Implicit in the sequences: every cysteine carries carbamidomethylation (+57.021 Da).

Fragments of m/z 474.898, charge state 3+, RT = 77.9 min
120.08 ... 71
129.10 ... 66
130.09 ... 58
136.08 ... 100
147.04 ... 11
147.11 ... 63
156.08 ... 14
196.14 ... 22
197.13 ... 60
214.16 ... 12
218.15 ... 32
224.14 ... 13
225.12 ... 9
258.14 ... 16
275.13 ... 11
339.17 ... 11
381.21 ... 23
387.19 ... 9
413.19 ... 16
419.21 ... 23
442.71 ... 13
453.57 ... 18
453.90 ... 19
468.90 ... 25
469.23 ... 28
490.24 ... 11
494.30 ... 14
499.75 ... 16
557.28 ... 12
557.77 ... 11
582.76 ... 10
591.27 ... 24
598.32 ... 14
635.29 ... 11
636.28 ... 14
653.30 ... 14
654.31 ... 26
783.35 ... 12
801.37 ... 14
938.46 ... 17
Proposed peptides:
- QLNELMRMMEK (prob. 90%)
Modifications: none; Formula: C58H103N17O18S3; Calculated mass: 1421.6829 Da; Bond coverage: 4 of 10; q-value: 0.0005; Taxon: Trichoplusia ni; Measured neutral mass: 1421.672 Da; Order not fixed by the main ion series: Q1-L2, N3-E4, M6-E10
Marked peaks: [(147.11, "y1+"), (413.19, "y6++"), (938.46, "y7+"), (591.27, "y9++"), (598.32, "b5+"), (129.10, "y1-H2O+"), (130.09, "y1-NH3+"), (258.14, "y2-H2O+"), (582.76, "y9-NH3++"), (224.14, "b2-H2O+"), (225.12, "b2-NH3+"), (339.17, "b3-NH3+"), (499.75, "b8-H2O++"), (214.16, "a2+"), (468.90, "precursor-H2O+++"), (469.23, "precursor-NH3+++")]

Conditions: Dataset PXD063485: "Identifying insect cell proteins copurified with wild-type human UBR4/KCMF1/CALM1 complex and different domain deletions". Sample: Trichoplusia ni. Sample details: strain: High Five cells; material: purified recombinant human UBR4/KCMF1/CALM1 complex with copurified insect proteins; extract: HisTrap affinity and size-exclusion purification. Enzyme: trypsin. Instrument = Orbitrap Exploris 480; fragmentation = HCD.